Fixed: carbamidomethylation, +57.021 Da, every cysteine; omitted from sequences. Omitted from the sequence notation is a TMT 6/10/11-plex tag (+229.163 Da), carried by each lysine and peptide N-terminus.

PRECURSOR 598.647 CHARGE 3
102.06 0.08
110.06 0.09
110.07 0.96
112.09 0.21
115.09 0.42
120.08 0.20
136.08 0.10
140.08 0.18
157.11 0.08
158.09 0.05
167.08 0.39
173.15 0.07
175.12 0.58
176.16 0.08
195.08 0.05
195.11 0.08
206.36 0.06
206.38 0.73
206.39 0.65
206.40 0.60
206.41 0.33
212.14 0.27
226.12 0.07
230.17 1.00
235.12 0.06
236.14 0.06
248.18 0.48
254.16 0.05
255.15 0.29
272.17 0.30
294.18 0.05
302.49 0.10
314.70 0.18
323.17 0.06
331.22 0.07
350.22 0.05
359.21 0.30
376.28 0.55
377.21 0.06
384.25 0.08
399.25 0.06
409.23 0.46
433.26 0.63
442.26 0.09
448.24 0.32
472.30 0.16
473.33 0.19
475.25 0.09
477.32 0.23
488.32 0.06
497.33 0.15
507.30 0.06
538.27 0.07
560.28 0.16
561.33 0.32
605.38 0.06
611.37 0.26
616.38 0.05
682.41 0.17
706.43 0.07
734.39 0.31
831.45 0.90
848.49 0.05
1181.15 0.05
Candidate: ELRAPS[Phospho]PPVEHPR
Confidence: 99%
PTMs: phosphorylation on S6 | Elemental formula: C73[13C]4H126N22[15N]O24P | Calculated monoisotopic mass: 1792.9188 Da | Matched intensity: 49% | Species: Homo sapiens
Explained peaks: 230.17 is tag ion | 110.07 is immonium H | 831.45 is y7+ | 433.26 is b6-H3PO4++ | 175.12 is y1+ | 409.23 is y3+ | 734.39 is y6+ | 272.17 is y2+ | 359.21 is b1+ | 255.15 is y2-NH3+ | 611.37 is b3-NH3+ | 112.09 is immonium R-NH3 | 314.70 is b3++ | 682.41 is b4-NH3+ | 472.30 is b2+ | 560.28 is int. PPVEH | 157.11 is y1-H2O+ | 102.06 is immonium E | 331.22 is a1+ | 538.27 is y4+ | 158.09 is y1-NH3+ | 254.16 is y2-H2O+ | 294.18 is int. PPV | 350.22 is b4++

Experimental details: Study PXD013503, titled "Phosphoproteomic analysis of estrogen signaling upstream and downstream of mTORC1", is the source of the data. Sample organism: Homo sapiens. The sample: strain: MCF-7; material: cells; mixed conditions: estrogen; estrogen plus rapamycin. Instrument for these spectra: Q Exactive.